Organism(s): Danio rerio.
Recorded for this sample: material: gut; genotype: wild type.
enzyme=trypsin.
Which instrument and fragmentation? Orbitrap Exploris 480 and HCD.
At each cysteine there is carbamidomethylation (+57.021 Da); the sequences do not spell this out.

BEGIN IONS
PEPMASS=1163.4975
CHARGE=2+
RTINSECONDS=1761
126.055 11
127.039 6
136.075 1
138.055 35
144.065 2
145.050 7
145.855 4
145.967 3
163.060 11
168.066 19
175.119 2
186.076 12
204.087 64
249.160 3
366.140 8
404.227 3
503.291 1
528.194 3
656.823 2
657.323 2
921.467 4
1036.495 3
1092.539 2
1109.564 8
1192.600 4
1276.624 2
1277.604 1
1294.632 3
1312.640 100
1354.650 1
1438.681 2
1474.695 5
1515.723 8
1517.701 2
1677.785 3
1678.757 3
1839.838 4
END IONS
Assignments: 175.119 = y1; 404.227 = y3; 503.291 = y4; 249.160 = a2; 138.055 = oxonium HexNAc fragment; 144.065 = oxonium HexNAc fragment; 168.066 = oxonium HexNAc-2H2O; 186.076 = oxonium HexNAc-H2O; 204.087 = oxonium HexNAc; 366.140 = oxonium HexHexNAc; 528.194 = oxonium Hex2HexNAc; 656.823 = Y1^2; 1109.564 = Y0; 1312.640 = Y1; 1515.723 = Y2; 1677.785 = Y3; 1839.838 = Y4; 136.075 = Y immonium; 657.323 = Y1^2+i
Top hit: YIDTN[Glycan:HexNAc2Hex5]VTQR, 90%
Mods: an N-glycan of composition HexNAc2Hex5 on N5; Chemical formula: C93H152N16O52; Calculated mass: 2324.9742 Da; Matched intensity: 79%; Cleavages seen: 3 of 8; Source protein: Amine oxidase (aoc2, A0A8M1N4I9); Taxon: Danio rerio; Observed mass: 2324.980 Da